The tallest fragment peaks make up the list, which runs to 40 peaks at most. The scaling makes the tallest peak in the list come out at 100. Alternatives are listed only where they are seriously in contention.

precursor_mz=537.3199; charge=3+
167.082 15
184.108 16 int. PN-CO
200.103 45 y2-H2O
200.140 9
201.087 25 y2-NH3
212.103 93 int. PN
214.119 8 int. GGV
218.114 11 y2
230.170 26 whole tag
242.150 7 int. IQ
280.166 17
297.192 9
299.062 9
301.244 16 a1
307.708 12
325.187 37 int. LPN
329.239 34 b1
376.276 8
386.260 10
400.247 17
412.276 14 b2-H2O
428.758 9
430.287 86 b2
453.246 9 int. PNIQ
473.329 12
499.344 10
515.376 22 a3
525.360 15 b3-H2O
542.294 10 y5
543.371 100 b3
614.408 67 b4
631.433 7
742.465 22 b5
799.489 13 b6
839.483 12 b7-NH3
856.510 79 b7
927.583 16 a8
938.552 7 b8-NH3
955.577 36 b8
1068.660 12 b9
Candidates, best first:
* (tmt)-VTIAQGGVLPNIQA (99%)
Modifications: a TMT 6/10/11-plex tag on the N-terminus | Molecular formula: C69[13C]4H125N18[15N]O21 | Theoretical neutral mass: 1608.9402 Da | Error: -1.4 ppm | Share of listed intensity explained: 85% | Order taken from the database: P10-I12, Q13-A14

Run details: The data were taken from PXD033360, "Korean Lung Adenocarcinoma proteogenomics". The biological source of the sample is Homo sapiens. Protease used: trypsin. Setup: Q Exactive, HCD.